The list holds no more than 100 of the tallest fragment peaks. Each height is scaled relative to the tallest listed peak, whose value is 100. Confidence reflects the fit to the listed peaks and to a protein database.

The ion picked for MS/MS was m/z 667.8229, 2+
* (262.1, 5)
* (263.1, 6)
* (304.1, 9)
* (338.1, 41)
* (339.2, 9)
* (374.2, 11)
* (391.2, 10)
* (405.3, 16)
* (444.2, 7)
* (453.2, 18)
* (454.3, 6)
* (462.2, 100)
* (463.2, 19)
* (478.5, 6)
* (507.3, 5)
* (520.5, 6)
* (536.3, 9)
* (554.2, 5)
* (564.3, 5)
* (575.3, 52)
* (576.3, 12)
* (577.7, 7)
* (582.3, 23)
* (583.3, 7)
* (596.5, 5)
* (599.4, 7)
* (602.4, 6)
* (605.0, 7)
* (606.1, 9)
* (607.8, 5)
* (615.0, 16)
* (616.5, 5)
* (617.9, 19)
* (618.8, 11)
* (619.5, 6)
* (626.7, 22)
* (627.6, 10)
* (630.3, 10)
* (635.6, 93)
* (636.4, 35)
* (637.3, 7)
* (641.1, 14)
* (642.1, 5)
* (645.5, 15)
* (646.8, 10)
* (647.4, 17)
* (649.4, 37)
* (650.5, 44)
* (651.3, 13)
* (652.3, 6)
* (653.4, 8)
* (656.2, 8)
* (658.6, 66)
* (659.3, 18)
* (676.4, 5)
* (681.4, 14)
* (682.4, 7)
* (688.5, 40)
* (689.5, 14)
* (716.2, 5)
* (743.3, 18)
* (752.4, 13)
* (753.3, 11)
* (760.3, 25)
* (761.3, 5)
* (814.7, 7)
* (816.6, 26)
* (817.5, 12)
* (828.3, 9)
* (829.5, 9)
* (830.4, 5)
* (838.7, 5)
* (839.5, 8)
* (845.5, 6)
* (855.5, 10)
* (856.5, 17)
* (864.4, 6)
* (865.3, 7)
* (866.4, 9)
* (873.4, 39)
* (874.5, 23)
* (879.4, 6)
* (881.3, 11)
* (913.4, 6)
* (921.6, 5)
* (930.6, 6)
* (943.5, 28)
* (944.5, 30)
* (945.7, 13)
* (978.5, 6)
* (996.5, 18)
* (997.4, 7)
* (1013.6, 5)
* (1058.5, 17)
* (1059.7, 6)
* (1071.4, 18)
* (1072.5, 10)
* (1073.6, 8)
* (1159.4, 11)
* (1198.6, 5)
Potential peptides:
#1 M[Oxidation]ENQQLLGTER | near certain, 99%
Modifications: oxidation on M1
Elemental formula: C53H91N17O21S
Precursor mass error: +1.2 ppm
Bonds covered: 8 of 10
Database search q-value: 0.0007
Precursor neutral mass: 1333.631 Da
Fragment ions: [(462.2, "y4"), (658.6, "precursor-H2O++"), (575.3, "y5"), (688.5, "y6"), (873.4, "b7"), (944.5, "y8"), (816.6, "y7"), (760.3, "b6"), (874.5, "b7 iso1"), (463.2, "y4 iso1"), (743.3, "b6-NH3"), (1058.5, "y9"), (405.3, "y3"), (689.5, "y6 iso1"), (817.5, "y7 iso1"), (576.3, "y5 iso1"), (391.2, "b3"), (304.1, "y2"), (444.2, "y4-H2O"), (913.4, "b8-NH3"), (761.3, "b6 iso1"), (1013.6, "b9-H2O")]

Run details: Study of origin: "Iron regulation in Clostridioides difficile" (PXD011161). Source organism: Clostridioides difficile 050-P50-2011. Sample conditions: material: cells (cytoplasmic proteome); genotype: wild type; treatment: high iron; dose: 15 µM iron; time: exponential growth phase; medium: Clostridium difficile minimal medium (CDMM). Digestion of the proteins employed trypsin. Tandem mass spectra were obtained on LTQ Orbitrap Elite by means of CID fragmentation. Fragments were measured at unit resolution, so match them within 0.5 m/z.